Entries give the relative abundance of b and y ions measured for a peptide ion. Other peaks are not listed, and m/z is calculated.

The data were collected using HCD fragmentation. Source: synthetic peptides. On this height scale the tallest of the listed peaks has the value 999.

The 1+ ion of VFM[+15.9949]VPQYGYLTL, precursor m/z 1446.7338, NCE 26
247.1441 9 b2
394.1795 211 b3
493.2479 131 b4
590.3007 31 b5
718.3593 83 b6
729.3818 65 y6
857.4404 11 y7
881.4226 206 b7
938.4440 99 b8
954.4931 999 y8
1053.5615 79 y9
1101.5073 185 b9
1200.5969 12 y10
1214.5914 141 b10
1315.6392 39 b11

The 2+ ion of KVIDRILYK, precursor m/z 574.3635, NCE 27
147.1128 312 y1
228.1707 139 b2
310.1761 426 y2
341.2547 48 b3
419.7791 98 b7(2+)
423.2602 67 y3
456.2816 173 b4
460.7818 52 y7(2+)
501.3108 394 b8(2+)
510.3160 518 y8(2+)
536.3442 24 y4
612.3828 53 b5
692.4454 201 y5
725.4669 90 b6
807.4723 167 y6
838.5509 433 b7
920.5564 999 y7
1001.6143 451 b8
1019.6248 616 y8

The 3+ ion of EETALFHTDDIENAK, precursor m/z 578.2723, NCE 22
147.1128 46 y1
259.0925 90 b2
461.2354 95 y4
521.7437 187 y9(2+)
574.3195 331 y5
595.2778 999 y10(2+)
651.8199 900 y11(2+)
687.3384 560 y12(2+)
689.3464 45 y6
737.8622 478 y13(2+)
804.3734 60 y7

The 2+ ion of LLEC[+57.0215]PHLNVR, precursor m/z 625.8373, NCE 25
175.1190 112 y1
227.1754 358 b2
274.1874 18 y2
319.6903 71 y5(2+)
356.2180 187 b3
368.2166 122 y6(2+)
388.2303 146 y3
448.2320 361 y7(2+)
501.3144 96 y4
512.7533 698 y8(2+)
516.2487 125 b4
569.2953 422 y9(2+)
638.3733 101 y5
735.4260 999 y6
750.3604 72 b6
863.4444 61 b7
895.4567 397 y7
977.4873 25 b8
1024.4993 512 y8
1076.5558 65 b9
1137.5834 24 y9

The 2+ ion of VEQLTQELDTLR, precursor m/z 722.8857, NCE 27
175.1190 84 y1
229.1183 322 b2
288.2030 53 y2
357.1768 710 b3
389.2507 162 y3
437.7351 18 y7(2+)
470.2609 160 b4
488.2589 44 y8(2+)
504.2776 251 y4
544.8010 20 y9(2+)
571.3086 89 b5
608.8303 202 y10(2+)
617.3617 273 y5
673.3515 31 y11(2+)
699.3672 30 b6
746.4043 388 y6
828.4098 43 b7
874.4629 464 y7
941.4938 28 b8
975.5106 999 y8
1056.5208 7 b9
1088.5946 461 y9
1157.5685 5 b10
1216.6532 205 y10
1270.6525 4 b11
1345.6958 18 y11

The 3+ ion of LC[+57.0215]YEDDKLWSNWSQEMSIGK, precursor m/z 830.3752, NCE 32
147.1128 218 y1
204.1343 549 y2
274.1220 999 b2
317.2183 206 y3
404.2504 310 y4
437.1853 79 b3
535.2908 256 y5
664.3334 311 y6
792.3920 181 y7
847.4219 64 y14(2+)
879.4241 660 y8
924.3768 78 b7
962.4489 74 y16(2+)
1026.9702 163 y17(2+)
1037.4608 172 b8
1065.5034 220 y9
1108.5018 507 y18(2+)
1179.5463 207 y10
1266.5784 266 y11
1424.6151 65 b11
1452.6576 148 y12

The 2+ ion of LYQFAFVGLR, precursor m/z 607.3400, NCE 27
175.1190 40 y1
277.1547 291 b2
288.2030 22 y2
296.1843 13 y5(2+)
331.7029 6 y6(2+)
345.2245 266 y3
405.2133 283 b3
444.2929 190 y4
469.2664 150 y8(2+)
550.7980 83 y9(2+)
552.2817 56 b4
591.3613 323 y5
623.3188 38 b5
662.3984 532 y6
770.3872 16 b6
809.4669 999 y7
869.4556 14 b7
926.4771 5 b8
937.5254 847 y8
1100.5887 86 y9